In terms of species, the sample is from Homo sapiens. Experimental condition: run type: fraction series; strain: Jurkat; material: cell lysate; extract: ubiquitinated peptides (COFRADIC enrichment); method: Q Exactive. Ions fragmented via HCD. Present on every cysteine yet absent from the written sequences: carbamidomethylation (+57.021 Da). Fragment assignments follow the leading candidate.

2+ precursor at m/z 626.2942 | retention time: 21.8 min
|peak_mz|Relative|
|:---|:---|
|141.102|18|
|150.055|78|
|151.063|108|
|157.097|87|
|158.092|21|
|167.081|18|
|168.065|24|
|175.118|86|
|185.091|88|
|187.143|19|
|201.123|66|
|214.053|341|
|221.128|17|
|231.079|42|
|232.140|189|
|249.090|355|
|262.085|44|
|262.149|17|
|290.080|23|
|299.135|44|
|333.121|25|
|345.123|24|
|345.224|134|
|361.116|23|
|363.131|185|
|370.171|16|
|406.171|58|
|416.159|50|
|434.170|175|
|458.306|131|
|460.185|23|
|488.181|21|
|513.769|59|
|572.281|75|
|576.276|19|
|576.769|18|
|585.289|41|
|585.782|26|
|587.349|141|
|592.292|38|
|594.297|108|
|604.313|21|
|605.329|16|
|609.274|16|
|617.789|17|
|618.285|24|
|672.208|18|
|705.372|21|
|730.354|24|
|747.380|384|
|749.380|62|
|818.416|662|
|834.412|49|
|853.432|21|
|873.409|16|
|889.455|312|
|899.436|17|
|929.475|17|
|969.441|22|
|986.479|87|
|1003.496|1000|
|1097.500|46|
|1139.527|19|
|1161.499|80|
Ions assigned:
158.09	y(1)-NH3
175.12	y(1)
185.09	b(2)-CH4SO
231.08	b(2)-H2O
232.14	y(2)
249.09	b(2)
262.09	internal-M(ox)N
290.08	internal-CE
299.14	b(3)-CH4SO
333.12	internal-M(ox)NA
345.12	b(3)-H2O
345.22	y(3)
361.12	internal-ACE
363.13	b(3)
370.17	b(4)-CH4SO
406.17	a(4)
416.16	b(4)-H2O
434.17	b(4)
458.31	y(4)
488.18	b(5)-NH3
587.35	y(5)
594.30	precursor-CH4SO^2+
730.35	y(6)-NH3
747.38	y(6)
818.42	y(7)
889.46	y(8)
986.48	y(9)-NH3
1003.50	y(9)
Possible peptides:
#1 TM(ox)NAACELLGR | high, 99%
PTMs: oxidation on M2
Molecular formula: C49H86N16O18S2
Theoretical neutral mass: 1250.5747 Da
Precursor error: -0.7 ppm
Share of listed intensity explained: 74%
Bonds covered: 9 of 10
Protein: Adenine phosphoribosyltransferase (APRT, P07741)
Residues: 135-145
Taxon: Homo sapiens
Measured neutral mass: 1250.574 Da